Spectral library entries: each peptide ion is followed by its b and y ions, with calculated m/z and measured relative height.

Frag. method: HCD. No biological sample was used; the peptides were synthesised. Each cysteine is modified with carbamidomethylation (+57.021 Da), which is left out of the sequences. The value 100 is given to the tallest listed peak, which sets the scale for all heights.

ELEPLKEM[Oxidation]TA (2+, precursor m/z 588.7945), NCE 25
(191.103, 12.0) y_2, (243.134, 26.0) b_2, (372.177, 19.0) b_3
(403.210, 40.0) y_7 2+, (467.181, 3.0) y_4, (467.731, 9.0) y_8 2+
(544.271, 6.0) b_9 2+, (595.276, 10.0) y_5, (708.360, 4.0) y_6
(805.412, 100.0) y_7, (934.455, 17.0) y_8, (986.486, 6.0) b_8

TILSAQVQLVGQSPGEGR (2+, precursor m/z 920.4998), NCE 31
(175.119, 15.0) y_1, (215.139, 39.0) b_2, (232.140, 21.0) y_2
(328.223, 13.0) b_3, (415.255, 6.0) b_4, (515.257, 44.0) y_5
(602.289, 36.0) y_6, (713.419, 9.0) b_7, (730.348, 10.0) y_7
(787.369, 100.0) y_8, (886.438, 58.0) y_9, (954.562, 8.0) b_9
(999.522, 34.0) y_10, (1127.580, 69.0) y_11, (1226.649, 42.0) y_12
(1354.707, 24.0) y_13, (1425.745, 11.0) y_14, (1512.776, 18.0) y_15
(1625.861, 7.0) y_16

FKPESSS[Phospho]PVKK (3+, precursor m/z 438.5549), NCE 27
(147.113, 11.0) y_1, (236.168, 8.0) y_4 2+, (275.208, 7.0) y_2
(276.171, 37.0) b_2, (295.153, 3.0) b_5 2+, (406.699, 3.0) y_7 2+
(471.329, 13.0) y_4, (519.747, 100.0) y_9 2+, (583.794, 6.0) y_10 2+
(589.298, 2.0) b_5, (638.327, 2.0) y_5, (812.391, 13.0) y_7
(941.434, 6.0) y_8

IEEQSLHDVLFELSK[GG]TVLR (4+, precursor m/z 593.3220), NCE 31
(175.119, 25.0) y_1, (243.134, 71.0) b_2, (288.203, 18.0) y_2
(365.732, 16.0) y_5 2+, (387.271, 21.0) y_3, (409.248, 38.0) y_6 2+
(465.790, 33.0) y_7 2+, (488.319, 90.0) y_4, (526.256, 18.0) b_9 2+
(530.311, 9.0) y_8 2+, (582.798, 11.0) b_10 2+, (603.846, 22.0) y_9 2+
(710.051, 42.0) y_17 3+, (730.457, 46.0) y_5, (753.066, 48.0) y_18 3+
(817.489, 100.0) y_6, (930.573, 40.0) y_7, (936.023, 14.0) y_15 2+
(1051.505, 37.0) b_9, (1059.616, 26.0) y_8, (1164.589, 16.0) b_10
(1206.684, 21.0) y_9

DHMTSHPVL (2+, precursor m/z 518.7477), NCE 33
(132.102, 12.0) y_1, (231.170, 9.0) y_2, (253.093, 100.0) b_2
(328.223, 42.0) y_3, (355.140, 34.0) b_6 2+, (384.134, 22.0) b_3
(403.666, 11.0) b_7 2+, (453.200, 17.0) b_8 2+, (461.234, 9.0) y_8 2+
(485.181, 12.0) b_4, (572.213, 16.0) b_5, (653.362, 8.0) y_6
(709.272, 45.0) b_6, (784.402, 28.0) y_7, (905.393, 7.0) b_8

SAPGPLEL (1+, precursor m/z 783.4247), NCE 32
(261.145, 3.0) y_2, (471.281, 22.0) y_4, (523.287, 1.0) b_6
(528.303, 7.0) y_5, (625.356, 100.0) y_6, (652.330, 1.0) b_7
(696.393, 1.0) y_7

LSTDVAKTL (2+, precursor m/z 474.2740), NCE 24
(132.102, 11.0) y_1, (201.123, 61.0) b_2, (233.150, 17.0) y_2
(302.171, 1.0) b_3, (323.692, 2.0) y_6 2+, (361.245, 15.0) y_3
(374.216, 25.0) y_7 2+, (408.727, 7.0) b_8 2+, (417.198, 10.0) b_4
(417.732, 5.0) y_8 2+, (432.282, 38.0) y_4, (516.266, 10.0) b_5
(531.350, 30.0) y_5, (587.304, 6.0) b_6, (646.377, 39.0) y_6
(715.398, 7.0) b_7, (747.425, 100.0) y_7, (816.446, 21.0) b_8
(834.457, 60.0) y_8

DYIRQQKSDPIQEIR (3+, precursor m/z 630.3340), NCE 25
(175.119, 3.0) y_1, (279.098, 4.0) b_2, (288.203, 16.0) y_2
(378.224, 17.0) y_6 2+, (417.246, 2.0) y_3, (435.738, 1.0) y_7 2+
(466.751, 4.0) b_7 2+, (510.267, 10.0) b_8 2+, (543.301, 2.0) y_9 2+
(545.304, 6.0) y_4, (548.283, 2.0) b_4, (567.781, 100.0) b_9 2+
(616.307, 3.0) b_10 2+, (658.388, 2.0) y_5, (672.849, 4.0) b_11 2+
(676.341, 2.0) b_5, (736.878, 1.0) b_12 2+, (749.410, 3.0) y_12 2+
(755.441, 51.0) y_6, (801.400, 13.0) b_13 2+, (804.400, 7.0) b_6
(805.952, 3.0) y_13 2+, (870.468, 6.0) y_7, (932.495, 2.0) b_7
(957.500, 8.0) y_8, (1134.554, 5.0) b_9

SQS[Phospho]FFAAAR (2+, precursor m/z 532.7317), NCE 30
(175.119, 15.0) y_1, (216.098, 70.0) b_2, (246.156, 16.0) y_2
(268.153, 2.0) y_5 2+, (317.193, 33.0) y_3, (383.096, 10.0) b_3
(388.230, 75.0) y_4, (489.216, 6.0) y_8 2+, (535.299, 99.0) y_5
(682.367, 100.0) y_6, (849.365, 55.0) y_7

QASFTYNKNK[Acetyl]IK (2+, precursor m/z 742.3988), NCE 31
(147.113, 44.0) y_1, (200.103, 48.0) b_2, (260.197, 22.0) y_2
(287.135, 28.0) b_3, (430.302, 7.0) y_3, (475.277, 9.0) y_7 2+
(525.801, 29.0) y_8 2+, (544.345, 61.0) y_4, (599.335, 24.0) y_9 2+
(642.851, 64.0) y_10 2+, (672.440, 34.0) y_5, (678.370, 31.0) y_11 2+
(786.483, 57.0) y_6, (949.547, 95.0) y_7, (1050.594, 100.0) y_8
(1054.495, 40.0) b_9, (1197.663, 49.0) y_9, (1284.695, 84.0) y_10

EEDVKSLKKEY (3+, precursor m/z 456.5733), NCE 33
(182.081, 52.0) y_1, (259.092, 6.0) b_2, (284.160, 3.0) y_4 2+
(311.124, 5.0) y_2, (340.703, 7.0) y_5 2+, (374.119, 3.0) b_3
(384.219, 31.0) y_6 2+, (439.219, 38.0) y_3, (448.266, 100.0) y_7 2+
(497.800, 65.0) y_8 2+, (529.298, 21.0) b_9 2+, (555.314, 82.0) y_9 2+
(567.314, 42.0) y_4, (593.819, 89.0) b_10 2+, (619.835, 16.0) y_10 2+
(680.398, 11.0) y_5, (767.430, 37.0) y_6, (895.525, 11.0) y_7